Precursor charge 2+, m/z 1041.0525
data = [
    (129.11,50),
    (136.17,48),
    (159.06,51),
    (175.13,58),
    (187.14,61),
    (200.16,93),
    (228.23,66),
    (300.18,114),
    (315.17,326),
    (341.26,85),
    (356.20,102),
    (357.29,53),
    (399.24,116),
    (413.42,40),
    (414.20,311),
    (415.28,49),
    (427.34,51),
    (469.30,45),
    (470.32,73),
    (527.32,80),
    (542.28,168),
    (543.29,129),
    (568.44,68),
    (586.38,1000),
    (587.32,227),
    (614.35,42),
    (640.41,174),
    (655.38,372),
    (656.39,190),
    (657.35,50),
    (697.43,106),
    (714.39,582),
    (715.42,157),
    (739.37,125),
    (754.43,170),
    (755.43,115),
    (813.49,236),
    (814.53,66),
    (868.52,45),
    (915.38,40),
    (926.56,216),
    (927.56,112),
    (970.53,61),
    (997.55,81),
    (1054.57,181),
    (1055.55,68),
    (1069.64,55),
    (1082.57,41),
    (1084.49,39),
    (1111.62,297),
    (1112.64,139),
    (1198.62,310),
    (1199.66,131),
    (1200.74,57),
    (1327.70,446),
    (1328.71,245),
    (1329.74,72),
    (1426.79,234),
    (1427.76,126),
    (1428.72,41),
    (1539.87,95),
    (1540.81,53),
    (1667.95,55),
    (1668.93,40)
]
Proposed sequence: unassigned

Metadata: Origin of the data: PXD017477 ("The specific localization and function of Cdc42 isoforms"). Species of origin: Homo sapiens. The sample: strain: HEK; material: cell lysate; extract: GFP-Trap immunoprecipitation, on-bead trypsin/LysC digest; time: 2 days after transfection. Digest: trypsin. Run on Orbitrap Fusion, fragmented with HCD. Fragment masses are of low resolution, good to about 0.5 m/z.